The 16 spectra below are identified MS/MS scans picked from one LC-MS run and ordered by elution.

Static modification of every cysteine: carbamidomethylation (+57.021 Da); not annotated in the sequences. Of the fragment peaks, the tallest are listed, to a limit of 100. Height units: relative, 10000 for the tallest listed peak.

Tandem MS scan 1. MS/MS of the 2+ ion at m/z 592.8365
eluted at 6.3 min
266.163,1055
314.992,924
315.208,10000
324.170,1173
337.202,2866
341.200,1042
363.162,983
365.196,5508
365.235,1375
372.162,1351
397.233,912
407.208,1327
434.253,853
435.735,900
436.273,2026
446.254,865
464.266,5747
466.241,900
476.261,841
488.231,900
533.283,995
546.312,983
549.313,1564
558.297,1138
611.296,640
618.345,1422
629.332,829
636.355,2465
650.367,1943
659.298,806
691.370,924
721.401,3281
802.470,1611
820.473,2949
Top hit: GAVHVATPHPAK
Match confidence: 90%
Marked peaks:
y3 315.208
y5 549.313
y6 650.367
y7 721.401
y8 820.473
b4 365.196
b5 464.266
b7 636.355
b9^2 435.735
y4-H2O 434.253
y8-H2O 802.470
b5-H2O 446.254
b7-H2O 618.345
a4 337.202
a5 436.273
int ATPH 407.208

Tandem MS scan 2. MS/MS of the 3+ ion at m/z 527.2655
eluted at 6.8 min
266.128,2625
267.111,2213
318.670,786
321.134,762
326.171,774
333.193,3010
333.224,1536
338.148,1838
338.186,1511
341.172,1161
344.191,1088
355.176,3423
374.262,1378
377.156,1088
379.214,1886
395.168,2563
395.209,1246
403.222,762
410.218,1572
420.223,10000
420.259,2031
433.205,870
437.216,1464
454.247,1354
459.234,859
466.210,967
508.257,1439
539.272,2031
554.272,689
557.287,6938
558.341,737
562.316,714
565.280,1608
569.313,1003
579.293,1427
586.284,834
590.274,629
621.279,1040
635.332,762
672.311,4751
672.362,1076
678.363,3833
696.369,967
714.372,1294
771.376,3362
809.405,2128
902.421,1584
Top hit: VAEHQIMVDHSTGR
Match confidence: 99%
Marked peaks:
y3 333.193
y4 420.223
y5 557.287
y6 672.311
y7 771.376
y8 902.421
y9^2 508.257
b4 437.216
b5 565.280
b6 678.363
b7 809.405
y5-H2O 539.272
int HQ 266.128
int EH 267.111
int AEH 338.148
int HQI 379.214
int EHQ 395.168
int IMVD 459.234
int AEHQ 466.210

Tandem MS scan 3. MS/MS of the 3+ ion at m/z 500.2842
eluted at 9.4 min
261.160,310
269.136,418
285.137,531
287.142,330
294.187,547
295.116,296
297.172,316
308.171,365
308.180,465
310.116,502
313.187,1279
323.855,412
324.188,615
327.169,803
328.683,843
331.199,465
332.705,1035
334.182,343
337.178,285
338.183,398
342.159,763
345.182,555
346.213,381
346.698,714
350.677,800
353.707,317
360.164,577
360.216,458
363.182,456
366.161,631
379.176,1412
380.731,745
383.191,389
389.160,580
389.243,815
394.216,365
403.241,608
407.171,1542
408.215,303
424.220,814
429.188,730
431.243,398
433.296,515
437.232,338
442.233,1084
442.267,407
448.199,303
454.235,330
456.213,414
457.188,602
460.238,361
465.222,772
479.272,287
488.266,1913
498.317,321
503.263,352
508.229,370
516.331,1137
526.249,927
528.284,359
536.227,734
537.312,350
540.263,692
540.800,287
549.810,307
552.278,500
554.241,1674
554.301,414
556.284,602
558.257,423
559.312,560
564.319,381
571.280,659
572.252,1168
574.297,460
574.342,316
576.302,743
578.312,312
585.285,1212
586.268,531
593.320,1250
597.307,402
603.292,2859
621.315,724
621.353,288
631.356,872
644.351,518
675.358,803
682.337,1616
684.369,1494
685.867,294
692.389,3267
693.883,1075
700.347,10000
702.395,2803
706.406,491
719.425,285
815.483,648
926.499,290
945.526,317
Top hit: IPSKEEIADRVNK
Match confidence: 90%
Marked peaks:
y2 261.160
y4 516.331
y5 631.356
y6 702.395
y7 815.483
b6 684.369
y4-H2O 498.317
y8-H2O 926.499
y9-H2O^2 528.284
b5-H2O 537.312

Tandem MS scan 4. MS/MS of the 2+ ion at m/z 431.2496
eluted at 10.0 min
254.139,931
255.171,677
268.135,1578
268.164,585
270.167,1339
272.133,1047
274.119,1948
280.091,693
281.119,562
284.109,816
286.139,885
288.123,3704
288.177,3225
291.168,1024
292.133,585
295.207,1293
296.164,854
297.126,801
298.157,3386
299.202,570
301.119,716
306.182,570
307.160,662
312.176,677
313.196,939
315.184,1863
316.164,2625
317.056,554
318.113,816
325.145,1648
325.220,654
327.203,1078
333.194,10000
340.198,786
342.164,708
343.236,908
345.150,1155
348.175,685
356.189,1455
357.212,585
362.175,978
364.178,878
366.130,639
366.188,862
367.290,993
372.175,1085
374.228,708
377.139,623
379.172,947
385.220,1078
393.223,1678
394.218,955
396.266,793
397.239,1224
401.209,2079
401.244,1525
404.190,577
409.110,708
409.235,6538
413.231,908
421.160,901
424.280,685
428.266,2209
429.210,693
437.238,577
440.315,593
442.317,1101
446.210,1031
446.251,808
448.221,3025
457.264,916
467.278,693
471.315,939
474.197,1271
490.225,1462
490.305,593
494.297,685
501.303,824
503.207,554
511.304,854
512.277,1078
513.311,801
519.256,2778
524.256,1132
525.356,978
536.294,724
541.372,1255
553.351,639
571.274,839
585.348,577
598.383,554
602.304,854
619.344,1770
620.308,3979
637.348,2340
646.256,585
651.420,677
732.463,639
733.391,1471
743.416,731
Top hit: KITADWK
Match confidence: 98%
Marked peaks:
y2 333.194
y3 448.221
y4 519.256
y5 620.308
y6 733.391
b3 343.236
y2-H2O 315.184
y2-NH3 316.164
b4-H2O 396.266
b5-NH3 512.277
int TAD 288.123
int TADW 474.197

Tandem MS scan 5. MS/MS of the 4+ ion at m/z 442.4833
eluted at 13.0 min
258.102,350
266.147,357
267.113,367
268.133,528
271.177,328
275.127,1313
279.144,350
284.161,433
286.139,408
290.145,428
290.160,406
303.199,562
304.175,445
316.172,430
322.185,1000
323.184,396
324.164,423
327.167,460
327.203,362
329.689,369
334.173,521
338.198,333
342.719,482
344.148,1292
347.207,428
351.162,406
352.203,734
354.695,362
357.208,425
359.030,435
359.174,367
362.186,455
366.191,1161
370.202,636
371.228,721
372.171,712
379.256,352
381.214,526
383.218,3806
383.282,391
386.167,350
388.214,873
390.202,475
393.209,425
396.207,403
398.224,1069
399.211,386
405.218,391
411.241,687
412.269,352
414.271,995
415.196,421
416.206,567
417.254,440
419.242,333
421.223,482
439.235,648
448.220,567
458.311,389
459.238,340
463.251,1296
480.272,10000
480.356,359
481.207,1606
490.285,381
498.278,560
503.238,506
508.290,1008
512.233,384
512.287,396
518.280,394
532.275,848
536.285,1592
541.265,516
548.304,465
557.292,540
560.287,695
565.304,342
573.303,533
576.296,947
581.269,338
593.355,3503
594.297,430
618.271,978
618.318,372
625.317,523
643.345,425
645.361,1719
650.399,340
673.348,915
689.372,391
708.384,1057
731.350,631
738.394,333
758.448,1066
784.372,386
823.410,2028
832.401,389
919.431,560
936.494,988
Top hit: SAPSTIHHIDDLPHAR
Match confidence: 90%
Marked peaks:
y3 383.218
y4 480.272
y5 593.355
y6 708.384
y6^2 354.695
y7 823.410
y8 936.494
b6 557.292
y3-NH3 366.191
int IDD 344.148
int IHH 388.214
int LPHA 419.242
int STIH 439.235
int HIDD 481.207
int HHID 503.238
int PSTIH 536.285
int PSTIHH 673.348

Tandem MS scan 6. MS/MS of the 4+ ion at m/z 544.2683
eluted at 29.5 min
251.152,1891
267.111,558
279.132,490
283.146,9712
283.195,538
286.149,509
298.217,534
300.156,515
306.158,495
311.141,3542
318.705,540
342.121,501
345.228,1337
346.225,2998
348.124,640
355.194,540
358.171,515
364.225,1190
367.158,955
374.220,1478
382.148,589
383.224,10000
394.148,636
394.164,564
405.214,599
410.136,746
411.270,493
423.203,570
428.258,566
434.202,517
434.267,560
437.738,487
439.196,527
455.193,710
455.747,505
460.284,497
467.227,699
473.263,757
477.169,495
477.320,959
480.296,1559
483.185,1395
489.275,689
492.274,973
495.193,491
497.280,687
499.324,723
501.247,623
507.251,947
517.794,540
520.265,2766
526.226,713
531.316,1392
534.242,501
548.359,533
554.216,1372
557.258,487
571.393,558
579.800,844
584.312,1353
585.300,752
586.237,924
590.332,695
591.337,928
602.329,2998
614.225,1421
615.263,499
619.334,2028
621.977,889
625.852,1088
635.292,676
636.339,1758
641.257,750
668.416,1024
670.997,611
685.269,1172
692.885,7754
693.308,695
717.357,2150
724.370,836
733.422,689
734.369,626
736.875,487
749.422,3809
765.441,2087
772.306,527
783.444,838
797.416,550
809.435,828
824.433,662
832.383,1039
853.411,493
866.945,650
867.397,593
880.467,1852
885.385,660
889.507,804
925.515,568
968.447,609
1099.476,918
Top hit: YFMDTEHASLVDERPHVK
Match confidence: 99%
Marked peaks:
y4 480.296
y5^2 318.705
y6 765.441
y6^2 383.224
y7 880.467
y10^2 590.332
y11^2 625.852
y14^2 809.435
y15^2 866.945
y16^3 621.977
y17^3 670.997
b2 311.141
y6-H2O^2 374.220
a2 283.146
int MDT 348.124
int FMD 394.148
int TEHA 439.196
int MDTE 477.169
int DTEH 483.185
int FMDT 495.193
int ERPH 520.265

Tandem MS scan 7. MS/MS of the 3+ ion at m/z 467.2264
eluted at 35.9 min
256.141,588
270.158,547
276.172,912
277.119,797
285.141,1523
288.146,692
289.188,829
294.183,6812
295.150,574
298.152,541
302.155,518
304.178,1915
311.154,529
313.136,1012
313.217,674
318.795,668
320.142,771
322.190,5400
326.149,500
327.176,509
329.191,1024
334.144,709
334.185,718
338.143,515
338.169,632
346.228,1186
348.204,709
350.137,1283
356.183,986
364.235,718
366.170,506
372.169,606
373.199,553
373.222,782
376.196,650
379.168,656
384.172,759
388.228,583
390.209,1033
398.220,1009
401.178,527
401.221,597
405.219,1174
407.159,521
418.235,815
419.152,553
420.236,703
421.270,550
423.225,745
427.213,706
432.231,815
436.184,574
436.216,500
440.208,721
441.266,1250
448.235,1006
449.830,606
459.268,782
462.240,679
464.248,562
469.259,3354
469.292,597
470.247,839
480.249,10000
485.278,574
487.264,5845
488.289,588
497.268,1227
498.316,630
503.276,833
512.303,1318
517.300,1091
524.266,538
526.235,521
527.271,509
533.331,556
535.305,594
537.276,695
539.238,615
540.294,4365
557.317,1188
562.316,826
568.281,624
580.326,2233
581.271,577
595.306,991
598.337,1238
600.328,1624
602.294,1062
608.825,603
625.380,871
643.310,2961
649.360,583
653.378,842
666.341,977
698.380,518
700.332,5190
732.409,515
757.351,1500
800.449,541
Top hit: ALHFACGYGEFK
Match confidence: 99%
Marked peaks:
y2 294.183
y3 423.225
y4 480.249
y5 643.310
b3 322.190
b4 469.259
b5 540.294
b6 700.332
b7 757.351
y2-H2O 276.172
y3-H2O 405.219
y4-H2O 462.240
b3-H2O 304.178
a4 441.266
a5 512.303
int GEF 334.144
int YGE 350.137
int LHF 398.220
int GYGE 407.159

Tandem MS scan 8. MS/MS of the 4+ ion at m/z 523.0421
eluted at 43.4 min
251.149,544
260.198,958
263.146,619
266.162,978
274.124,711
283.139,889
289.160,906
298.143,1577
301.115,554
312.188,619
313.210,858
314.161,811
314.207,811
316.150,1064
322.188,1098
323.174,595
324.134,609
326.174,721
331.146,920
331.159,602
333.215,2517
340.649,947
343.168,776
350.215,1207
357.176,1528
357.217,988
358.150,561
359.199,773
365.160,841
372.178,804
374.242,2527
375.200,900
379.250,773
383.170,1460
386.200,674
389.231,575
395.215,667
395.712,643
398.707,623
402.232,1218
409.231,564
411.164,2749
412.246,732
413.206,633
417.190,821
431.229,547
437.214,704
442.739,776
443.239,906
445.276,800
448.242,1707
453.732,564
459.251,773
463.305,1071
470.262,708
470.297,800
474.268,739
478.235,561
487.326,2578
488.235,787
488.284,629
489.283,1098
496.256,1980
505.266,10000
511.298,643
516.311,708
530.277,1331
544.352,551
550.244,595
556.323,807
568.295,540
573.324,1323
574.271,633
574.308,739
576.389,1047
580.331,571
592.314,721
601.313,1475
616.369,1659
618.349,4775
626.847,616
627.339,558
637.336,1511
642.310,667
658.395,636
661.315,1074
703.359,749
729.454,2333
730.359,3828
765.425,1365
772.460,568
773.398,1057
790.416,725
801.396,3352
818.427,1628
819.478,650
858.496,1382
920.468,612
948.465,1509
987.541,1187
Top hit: SLLSDAHLHKEELELNLK
Match confidence: 90%
Marked peaks:
y2 260.198
y3 374.242
y4 487.326
y5 616.369
y6 729.454
y7 858.496
y8 987.541
y10^2 626.847
b3 314.207
y3-NH3 357.217
y4-NH3 470.297
Probable co-eluting peptide: MREIAEAFLGNSVK [z=3] - y3 333.215, b3 417.190, b4 530.277, b5 601.313, b6 730.359, b7 801.396, b8 948.465

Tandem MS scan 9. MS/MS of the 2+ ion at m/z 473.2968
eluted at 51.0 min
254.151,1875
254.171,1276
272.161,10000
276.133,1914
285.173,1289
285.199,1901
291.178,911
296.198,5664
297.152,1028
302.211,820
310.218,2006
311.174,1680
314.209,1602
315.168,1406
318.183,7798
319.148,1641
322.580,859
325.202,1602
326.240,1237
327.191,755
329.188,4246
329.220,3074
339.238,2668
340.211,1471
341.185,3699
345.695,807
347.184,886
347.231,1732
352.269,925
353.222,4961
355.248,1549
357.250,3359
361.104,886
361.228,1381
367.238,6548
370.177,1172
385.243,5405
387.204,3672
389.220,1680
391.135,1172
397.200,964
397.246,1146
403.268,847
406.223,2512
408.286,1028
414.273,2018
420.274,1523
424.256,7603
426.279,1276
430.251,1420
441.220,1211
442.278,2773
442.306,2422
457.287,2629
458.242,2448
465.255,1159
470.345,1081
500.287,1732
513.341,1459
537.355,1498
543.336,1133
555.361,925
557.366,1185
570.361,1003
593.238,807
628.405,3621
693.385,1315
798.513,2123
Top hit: FGLALSLKP
Match confidence: 90%
Marked peaks:
y3 357.250
y5 557.366
y6 628.405
y8 798.513
b3 318.183
b4 389.220
y3-H2O 339.238

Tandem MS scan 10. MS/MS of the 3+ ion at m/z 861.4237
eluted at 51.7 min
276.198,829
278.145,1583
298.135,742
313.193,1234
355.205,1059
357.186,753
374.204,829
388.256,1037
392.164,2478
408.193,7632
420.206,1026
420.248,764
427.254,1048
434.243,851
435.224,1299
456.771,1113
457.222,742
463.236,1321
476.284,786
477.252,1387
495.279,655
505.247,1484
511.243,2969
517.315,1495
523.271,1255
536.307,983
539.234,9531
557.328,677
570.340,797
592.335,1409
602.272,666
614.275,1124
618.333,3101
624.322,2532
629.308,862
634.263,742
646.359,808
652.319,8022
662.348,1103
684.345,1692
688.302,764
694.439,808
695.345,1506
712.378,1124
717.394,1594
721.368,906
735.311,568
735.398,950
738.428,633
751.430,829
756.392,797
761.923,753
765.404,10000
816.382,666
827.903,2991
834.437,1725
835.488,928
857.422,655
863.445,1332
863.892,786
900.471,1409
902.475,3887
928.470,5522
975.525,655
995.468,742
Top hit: FPYMLLYPNTSDHTGQAEGLTAR
Match confidence: 90%
Marked peaks:
y5 517.315
y6 646.359
y7 717.394
y9 902.475
y16^2 827.903
b3 408.193
b4 539.234
b5 652.319
b6 765.404
b7 928.470
a4 511.243
a5 624.322
a7 900.471
int PYM 392.164
int PYMLL 618.333

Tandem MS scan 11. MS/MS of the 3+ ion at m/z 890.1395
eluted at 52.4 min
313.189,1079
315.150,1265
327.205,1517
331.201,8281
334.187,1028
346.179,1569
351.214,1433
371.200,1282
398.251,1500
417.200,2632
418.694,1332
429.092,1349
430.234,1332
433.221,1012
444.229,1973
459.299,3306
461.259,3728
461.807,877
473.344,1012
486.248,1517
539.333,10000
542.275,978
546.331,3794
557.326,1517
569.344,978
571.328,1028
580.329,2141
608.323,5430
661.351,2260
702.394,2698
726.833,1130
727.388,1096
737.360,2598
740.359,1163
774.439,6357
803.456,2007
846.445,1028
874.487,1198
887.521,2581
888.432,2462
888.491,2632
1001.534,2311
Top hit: AFNKFENTSDALSAATLLIDSKPSK
Match confidence: 90%
Marked peaks:
y3 331.201
y4 459.299
y5 546.331
y6 661.351
y7 774.439
y8 887.521
b4 461.259
b5 608.323
b6 737.360
y3-H2O 313.189
b3-H2O 315.150
b4-NH3 444.229
b7-H2O^2 417.200
b14-NH3^2 740.359
a5 580.329

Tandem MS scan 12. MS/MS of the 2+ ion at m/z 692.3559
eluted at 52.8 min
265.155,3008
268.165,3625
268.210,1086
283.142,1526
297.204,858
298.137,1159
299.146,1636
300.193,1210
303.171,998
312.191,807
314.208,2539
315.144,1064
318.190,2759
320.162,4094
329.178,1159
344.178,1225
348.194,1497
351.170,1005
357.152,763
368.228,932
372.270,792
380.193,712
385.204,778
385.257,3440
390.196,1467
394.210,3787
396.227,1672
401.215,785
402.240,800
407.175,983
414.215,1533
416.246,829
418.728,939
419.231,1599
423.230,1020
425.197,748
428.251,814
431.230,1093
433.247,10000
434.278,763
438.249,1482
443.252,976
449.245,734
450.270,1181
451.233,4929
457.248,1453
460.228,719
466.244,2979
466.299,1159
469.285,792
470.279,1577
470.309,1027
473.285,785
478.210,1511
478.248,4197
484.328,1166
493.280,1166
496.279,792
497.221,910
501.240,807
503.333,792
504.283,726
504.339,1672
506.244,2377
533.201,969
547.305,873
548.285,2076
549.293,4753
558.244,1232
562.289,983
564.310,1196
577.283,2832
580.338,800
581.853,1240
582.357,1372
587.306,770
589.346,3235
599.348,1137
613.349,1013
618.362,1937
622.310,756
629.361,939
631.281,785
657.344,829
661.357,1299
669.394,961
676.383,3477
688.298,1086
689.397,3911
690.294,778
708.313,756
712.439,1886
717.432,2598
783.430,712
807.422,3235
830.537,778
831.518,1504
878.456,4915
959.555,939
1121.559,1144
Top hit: VYGWAMSPFVAR
Match confidence: 99%
Marked peaks:
y5 589.346
y6 676.383
y7 807.422
y8 878.456
y10 1121.559
b3 320.162
b4 506.244
b5 577.283
b6 708.313
a4 478.248

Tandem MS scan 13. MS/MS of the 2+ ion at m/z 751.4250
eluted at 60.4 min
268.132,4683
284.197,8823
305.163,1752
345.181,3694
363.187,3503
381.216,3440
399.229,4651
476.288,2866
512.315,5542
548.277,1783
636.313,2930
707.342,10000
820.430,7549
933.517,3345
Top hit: GLIPSTILACLESK
Match confidence: 90%
Marked peaks:
y3 363.187
y5 636.313
y6 707.342
y7 820.430
y8 933.517
b3 284.197
y3-H2O 345.181
int IPST 399.229

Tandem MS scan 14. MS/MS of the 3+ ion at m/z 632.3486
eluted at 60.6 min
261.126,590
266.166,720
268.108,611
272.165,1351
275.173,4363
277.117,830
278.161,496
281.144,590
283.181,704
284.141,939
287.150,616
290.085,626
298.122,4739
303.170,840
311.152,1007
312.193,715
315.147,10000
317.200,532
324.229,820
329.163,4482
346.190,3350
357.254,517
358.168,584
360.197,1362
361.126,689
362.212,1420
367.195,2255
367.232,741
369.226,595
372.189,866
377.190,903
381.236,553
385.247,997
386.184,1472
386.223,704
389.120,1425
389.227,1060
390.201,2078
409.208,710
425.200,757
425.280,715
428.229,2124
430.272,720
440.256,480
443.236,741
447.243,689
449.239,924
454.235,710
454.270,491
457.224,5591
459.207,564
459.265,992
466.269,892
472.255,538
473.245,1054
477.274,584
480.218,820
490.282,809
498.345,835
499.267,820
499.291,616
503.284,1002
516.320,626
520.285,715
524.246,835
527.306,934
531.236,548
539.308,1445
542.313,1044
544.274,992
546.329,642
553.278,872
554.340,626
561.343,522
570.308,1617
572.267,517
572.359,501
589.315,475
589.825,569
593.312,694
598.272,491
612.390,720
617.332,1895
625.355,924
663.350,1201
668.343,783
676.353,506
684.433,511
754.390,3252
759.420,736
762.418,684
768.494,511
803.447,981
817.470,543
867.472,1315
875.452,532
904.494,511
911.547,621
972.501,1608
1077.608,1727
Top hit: AAWQIFTPLLHNIDAGK
Match confidence: 99%
Marked peaks:
y3 275.173
y4 390.201
y5 503.284
y6 617.332
y7 754.390
y8 867.472
y10 1077.608
y10^2 539.308
y11^2 589.825
b3 329.163
b4 457.224
b5 570.308
y4-H2O 372.189
b3-H2O 311.152
b5-NH3 553.278
a5 542.313
int TPL 312.193
int PLL 324.229
int IFT 362.212
int AWQ 386.184
int TPLL 425.280
int WQI 428.229
int IFTP 459.265
int AWQI 499.267

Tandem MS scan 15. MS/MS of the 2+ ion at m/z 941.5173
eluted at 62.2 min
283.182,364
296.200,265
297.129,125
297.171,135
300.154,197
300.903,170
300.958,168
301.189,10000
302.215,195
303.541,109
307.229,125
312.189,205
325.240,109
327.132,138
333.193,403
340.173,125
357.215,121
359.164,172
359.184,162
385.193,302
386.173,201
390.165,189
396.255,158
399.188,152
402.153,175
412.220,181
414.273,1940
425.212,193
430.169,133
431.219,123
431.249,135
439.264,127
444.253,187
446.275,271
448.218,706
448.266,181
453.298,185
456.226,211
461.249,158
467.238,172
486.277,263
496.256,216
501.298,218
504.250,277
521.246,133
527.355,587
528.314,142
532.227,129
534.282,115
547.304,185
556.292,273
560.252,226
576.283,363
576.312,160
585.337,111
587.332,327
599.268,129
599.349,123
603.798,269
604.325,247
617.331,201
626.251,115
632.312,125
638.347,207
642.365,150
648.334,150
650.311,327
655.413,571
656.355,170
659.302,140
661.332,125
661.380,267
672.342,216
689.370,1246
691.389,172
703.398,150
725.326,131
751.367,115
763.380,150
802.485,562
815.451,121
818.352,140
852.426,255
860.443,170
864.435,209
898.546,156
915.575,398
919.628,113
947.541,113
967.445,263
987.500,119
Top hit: GFKDQIYDIFQLLPGK
Match confidence: 99%
Marked peaks:
y3 301.189
y4 414.273
y5 527.355
y6 655.413
y7 802.485
y8 915.575
b3 333.193
b4 448.218
b5 576.283
b6 689.370
b7 852.426
b8 967.445
y8-NH3 898.546
b6-NH3 672.342
int DIFQ 504.250

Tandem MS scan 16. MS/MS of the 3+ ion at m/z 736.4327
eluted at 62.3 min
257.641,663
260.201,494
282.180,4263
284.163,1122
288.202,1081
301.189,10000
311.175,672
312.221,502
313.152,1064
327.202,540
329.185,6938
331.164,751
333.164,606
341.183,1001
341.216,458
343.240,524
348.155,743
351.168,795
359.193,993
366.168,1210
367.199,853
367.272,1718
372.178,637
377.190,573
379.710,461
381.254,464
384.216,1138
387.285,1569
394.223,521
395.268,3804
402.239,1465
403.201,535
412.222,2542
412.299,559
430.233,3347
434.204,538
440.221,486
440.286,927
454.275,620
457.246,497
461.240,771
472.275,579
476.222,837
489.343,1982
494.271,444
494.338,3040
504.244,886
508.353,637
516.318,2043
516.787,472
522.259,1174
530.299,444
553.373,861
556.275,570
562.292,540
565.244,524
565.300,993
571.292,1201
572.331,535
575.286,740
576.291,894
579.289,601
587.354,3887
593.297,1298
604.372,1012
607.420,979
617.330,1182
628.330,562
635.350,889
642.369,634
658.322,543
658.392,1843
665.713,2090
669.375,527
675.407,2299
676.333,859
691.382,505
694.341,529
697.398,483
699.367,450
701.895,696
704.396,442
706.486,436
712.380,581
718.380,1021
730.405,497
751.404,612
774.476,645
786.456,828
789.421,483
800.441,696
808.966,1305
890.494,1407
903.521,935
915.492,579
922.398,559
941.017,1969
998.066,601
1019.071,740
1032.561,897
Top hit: LVPALIVSEKELEQAAEVIR
Match confidence: 99%
Marked peaks:
y2 288.202
y4 516.318
y5 587.354
y6 658.392
y7 786.456
y8 915.492
y13^2 751.404
y18^2 998.066
y18^3 665.713
b4 381.254
b5 494.338
b6 607.420
b7 706.486
y12-NH3^2 699.367
y17-NH3^2 941.017

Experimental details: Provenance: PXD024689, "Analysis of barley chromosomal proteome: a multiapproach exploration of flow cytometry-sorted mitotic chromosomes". organism=Hordeum vulgare. The sample: strain: Morex. Proteins were cut into peptides with trypsin. For these measurements the instrument was maXis.